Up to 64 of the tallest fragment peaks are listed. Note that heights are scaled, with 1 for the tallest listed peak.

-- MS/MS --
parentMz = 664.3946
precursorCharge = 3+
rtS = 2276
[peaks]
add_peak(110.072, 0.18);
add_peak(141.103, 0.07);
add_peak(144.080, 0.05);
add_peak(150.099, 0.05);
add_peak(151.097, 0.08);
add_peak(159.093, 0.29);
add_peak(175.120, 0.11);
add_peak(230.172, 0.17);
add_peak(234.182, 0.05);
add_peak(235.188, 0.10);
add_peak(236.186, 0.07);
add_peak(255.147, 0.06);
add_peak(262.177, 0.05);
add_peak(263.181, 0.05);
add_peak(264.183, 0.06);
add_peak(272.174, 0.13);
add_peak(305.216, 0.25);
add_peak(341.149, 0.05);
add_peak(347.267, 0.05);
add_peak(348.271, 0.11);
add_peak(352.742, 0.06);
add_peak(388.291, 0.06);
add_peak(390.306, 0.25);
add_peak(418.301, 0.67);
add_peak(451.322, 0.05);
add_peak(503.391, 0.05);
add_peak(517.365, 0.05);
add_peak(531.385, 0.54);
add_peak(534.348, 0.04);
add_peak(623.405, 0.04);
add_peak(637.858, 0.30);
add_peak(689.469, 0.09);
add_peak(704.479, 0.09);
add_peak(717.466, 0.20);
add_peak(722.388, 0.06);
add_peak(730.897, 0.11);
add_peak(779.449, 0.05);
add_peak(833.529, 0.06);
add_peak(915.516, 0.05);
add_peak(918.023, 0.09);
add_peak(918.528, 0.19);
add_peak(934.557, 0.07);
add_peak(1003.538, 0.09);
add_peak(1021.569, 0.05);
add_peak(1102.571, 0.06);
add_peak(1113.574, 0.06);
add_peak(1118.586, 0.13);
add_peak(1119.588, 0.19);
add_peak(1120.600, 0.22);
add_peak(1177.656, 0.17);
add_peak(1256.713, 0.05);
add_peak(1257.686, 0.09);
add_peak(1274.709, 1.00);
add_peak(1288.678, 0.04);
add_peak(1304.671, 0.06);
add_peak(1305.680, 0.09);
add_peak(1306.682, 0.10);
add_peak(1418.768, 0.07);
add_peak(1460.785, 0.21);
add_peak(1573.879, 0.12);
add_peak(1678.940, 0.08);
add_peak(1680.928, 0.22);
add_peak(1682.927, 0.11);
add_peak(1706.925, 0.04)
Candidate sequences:
  (tmtpro)-IIWPGGETEK(tmtpro)PR - 99%
Molecular formula: C79[13C]14H149N19[15N]4O24
Calculated monoisotopic mass: 1990.1497 Da
Mass error: +6.2 ppm
Explained intensity: 59%
Source protein: Glutamate receptor ionotropic, NMDA 1 (Grin1, P35438)
Organism: Mus musculus
Measured neutral mass: 1990.162 Da
Peak assignments:
ion	m/z
W immonium	159.093
y1	175.120
y2-NH3	255.147
y2	272.174
whole tag	305.216
int. PGGE	341.149
y3^2	352.742
a1	390.306
b1	418.301
a2	503.391
b2	531.385
y9^2	637.858
a3	689.469
y3	704.479
b3	717.466
y10-NH3^2	722.388
y10^2	730.897
y4	833.529
y8	1177.656
y9-NH3	1257.686
y9	1274.709
y10	1460.785
y11	1573.879

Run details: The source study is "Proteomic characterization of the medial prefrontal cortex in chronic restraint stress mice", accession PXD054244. Sample: Mus musculus. Sample conditions: material: medial prefrontal cortex. The proteins were cleaved with trypsin. Instrument used: Orbitrap Fusion Lumos.